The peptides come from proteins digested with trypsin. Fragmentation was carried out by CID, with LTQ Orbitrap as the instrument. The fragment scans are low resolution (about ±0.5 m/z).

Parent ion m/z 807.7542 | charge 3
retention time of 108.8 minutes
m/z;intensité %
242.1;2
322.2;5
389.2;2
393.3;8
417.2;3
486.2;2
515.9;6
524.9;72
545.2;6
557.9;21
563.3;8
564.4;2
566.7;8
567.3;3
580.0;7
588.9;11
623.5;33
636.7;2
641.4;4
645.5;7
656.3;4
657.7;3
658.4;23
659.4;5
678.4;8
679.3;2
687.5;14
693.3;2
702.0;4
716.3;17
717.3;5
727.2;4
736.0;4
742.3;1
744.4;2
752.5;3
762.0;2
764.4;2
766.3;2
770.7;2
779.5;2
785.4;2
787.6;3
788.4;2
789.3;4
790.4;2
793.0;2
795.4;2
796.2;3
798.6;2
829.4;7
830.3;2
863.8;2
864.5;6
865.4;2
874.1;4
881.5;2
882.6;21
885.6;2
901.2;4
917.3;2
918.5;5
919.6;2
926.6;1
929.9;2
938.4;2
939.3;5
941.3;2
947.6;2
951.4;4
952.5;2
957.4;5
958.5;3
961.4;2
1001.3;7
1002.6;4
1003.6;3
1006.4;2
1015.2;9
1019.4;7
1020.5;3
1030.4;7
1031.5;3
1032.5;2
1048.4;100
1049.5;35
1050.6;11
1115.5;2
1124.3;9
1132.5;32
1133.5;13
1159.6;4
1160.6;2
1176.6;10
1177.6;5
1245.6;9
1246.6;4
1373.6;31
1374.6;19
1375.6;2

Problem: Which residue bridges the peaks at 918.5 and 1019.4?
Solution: Between the peaks lies a gap of 100.9, matching threonine (T), for which the residue mass is 101.0.

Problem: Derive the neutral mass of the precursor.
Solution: The m/z less the proton mass (1.00728), all multiplied by 3, is 2420.241 Da.

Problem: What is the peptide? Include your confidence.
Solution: YGPVQLPYTILQPSGEDGLAFR 99%

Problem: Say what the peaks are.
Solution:
y2	322.2
y3	393.3
y5	563.3
y6	678.4
y8	864.5
y9	951.4
y10	1048.4
y10++	524.9
y11	1176.6
y11++	588.9
y12++	645.5
y13++	702.0
y14++	752.5
y16++	882.6
b4	417.2
b5	545.2
b6	658.4
b8	918.5
b9	1019.4
b10	1132.5
b11	1245.6
b11++	623.5
b12	1373.6
b12++	687.5
b13++	736.0
b14++	779.5
b19++	1015.2
b21++	1124.3
y7-H2O	789.3
y10-H2O	1030.4
y5 iso1	564.4
b6 iso1	659.4
y6 iso1	679.3
y8 iso1	865.4
b8 iso1	919.6
y9 iso1	952.5
b9 iso1	1020.5
y10 iso1	1049.5
b10 iso1	1133.5
y11 iso1	1177.6
b11 iso1	1246.6
b12 iso1	1374.6

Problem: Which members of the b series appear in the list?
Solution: b4, b5, b6, b8, b9, b10, b11, b12, b13, b14, b19 and b21.